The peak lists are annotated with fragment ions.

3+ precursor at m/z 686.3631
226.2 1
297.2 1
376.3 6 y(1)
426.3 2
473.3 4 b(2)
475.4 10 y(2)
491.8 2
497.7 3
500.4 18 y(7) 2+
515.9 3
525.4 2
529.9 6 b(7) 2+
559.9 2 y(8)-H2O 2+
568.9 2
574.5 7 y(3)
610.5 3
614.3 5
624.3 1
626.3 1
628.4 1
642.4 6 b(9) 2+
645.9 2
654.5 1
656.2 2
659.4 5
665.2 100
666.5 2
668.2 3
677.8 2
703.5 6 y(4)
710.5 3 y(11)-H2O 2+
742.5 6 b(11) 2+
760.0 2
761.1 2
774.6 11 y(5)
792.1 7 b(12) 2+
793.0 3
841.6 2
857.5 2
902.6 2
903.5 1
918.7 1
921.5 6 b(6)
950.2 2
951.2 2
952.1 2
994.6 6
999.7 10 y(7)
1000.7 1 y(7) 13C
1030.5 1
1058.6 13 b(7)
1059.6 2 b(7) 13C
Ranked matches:
* (tmt)-QDM(ox)ATEHPQAEVVK(tmt) 99%
Mods: a TMT 6/10/11-plex tag on the N-terminus, oxidation on M3 and a TMT 6/10/11-plex tag on K14 | Molecular formula: C82[13C]8H147N21[15N]2O29S | Precursor error: +0.5 ppm | Intensity explained: 42% | Bonds covered: 8 of 13 | Source protein: NK-tumor recognition protein (NKTR, P30414) | Residues: 1164-1177 | Order not shown by the fragments: Q1-D2, M3-E6, P8-Q9

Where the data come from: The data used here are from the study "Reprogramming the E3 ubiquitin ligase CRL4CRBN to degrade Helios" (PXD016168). The biological material was derived from Homo sapiens. Sample conditions: run type: fraction series; strain: Jurkat; material: cells; health: T-cell acute lymphoblastic leukemia cell line; time: 4 hours; tmt channels: vehicle (DMSO) x3, ALV1 1 µM, ALV2 1 µM; fraction: 20. The protease used was trypsin. The instrument in this experiment was Orbitrap Fusion Lumos; ions were fragmented by CID. Low-resolution MS/MS; allow 0.5 m/z on fragment masses.